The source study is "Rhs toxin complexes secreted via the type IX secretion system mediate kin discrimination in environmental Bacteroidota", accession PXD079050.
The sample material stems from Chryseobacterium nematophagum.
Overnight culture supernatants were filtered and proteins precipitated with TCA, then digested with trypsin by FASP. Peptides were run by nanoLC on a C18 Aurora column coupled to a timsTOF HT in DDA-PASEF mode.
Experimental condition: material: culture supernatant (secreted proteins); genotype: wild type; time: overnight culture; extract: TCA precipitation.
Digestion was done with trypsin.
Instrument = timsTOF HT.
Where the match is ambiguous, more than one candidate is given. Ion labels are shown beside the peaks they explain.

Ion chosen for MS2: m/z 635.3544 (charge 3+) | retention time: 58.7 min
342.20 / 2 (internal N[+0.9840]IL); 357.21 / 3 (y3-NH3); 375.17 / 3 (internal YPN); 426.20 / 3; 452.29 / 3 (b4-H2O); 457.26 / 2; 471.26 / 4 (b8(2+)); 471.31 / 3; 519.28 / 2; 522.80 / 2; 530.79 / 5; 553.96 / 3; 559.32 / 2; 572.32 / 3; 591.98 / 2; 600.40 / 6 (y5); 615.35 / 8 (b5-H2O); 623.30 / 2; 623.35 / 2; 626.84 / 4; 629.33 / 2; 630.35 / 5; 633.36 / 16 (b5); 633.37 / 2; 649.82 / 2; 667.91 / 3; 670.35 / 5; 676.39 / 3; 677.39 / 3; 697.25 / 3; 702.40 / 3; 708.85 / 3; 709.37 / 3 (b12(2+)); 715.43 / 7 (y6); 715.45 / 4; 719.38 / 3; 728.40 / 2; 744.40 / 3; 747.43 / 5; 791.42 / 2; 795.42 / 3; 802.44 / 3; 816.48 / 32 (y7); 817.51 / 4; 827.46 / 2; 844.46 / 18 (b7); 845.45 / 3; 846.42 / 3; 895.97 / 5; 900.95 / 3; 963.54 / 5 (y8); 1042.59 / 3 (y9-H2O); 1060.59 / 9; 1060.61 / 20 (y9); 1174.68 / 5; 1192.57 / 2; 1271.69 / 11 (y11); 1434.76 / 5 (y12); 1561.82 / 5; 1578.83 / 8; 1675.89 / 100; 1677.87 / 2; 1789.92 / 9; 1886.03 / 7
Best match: EKLVYPNPFTN[+0.9840]ILNIK [0.98]
Modified residues: deamidation on N11
Precursor mass error: -2.2 ppm
Share of listed intensity explained: 36%
Protein: T9SS C-terminal target domain-containing protein (D1632_04245, A0A3M7LGH3)
Neutral mass: 1903.041 Da
Residues whose order the peaks leave open: E1-V4, P6-N7, L13-K16